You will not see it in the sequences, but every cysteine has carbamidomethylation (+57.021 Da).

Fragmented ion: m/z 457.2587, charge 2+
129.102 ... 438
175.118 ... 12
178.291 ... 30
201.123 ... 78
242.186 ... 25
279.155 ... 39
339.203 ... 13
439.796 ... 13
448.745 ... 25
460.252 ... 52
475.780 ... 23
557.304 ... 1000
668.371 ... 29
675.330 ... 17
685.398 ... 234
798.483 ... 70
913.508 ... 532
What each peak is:
| m/z | ion |
|---|---|
| 175.118 | y_1 |
| 201.123 | a_2 |
| 242.186 | internal-LK |
| 279.155 | y_5(2+) |
| 339.203 | b_3-H2O |
| 448.745 | precursor-NH3(2+) |
| 460.252 | y_4 |
| 557.304 | y_5 |
| 668.371 | y_6-NH3 |
| 685.398 | y_6 |
| 798.483 | y_7 |
| 913.508 | precursor |
Sequence: DLKPSTPR
Estimated confidence: confident, 99%
Modifications: none; Elemental formula: C39H68N12O13; Monoisotopic mass: 912.5029 Da; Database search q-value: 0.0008; Source protein: Nucleophosmin (Npm1, Q61937); Residues: 212-219; Species: Mus musculus; Neutral mass: 912.503 Da; Stretches of unproven order: S5-P7

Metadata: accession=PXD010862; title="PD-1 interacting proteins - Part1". Sample species: Mus musculus. Protease: trypsin. Acquisition was done on Orbitrap Fusion Lumos. Peaks come from MaxQuant's processed lists, in which most multiply charged fragments are given as 1+.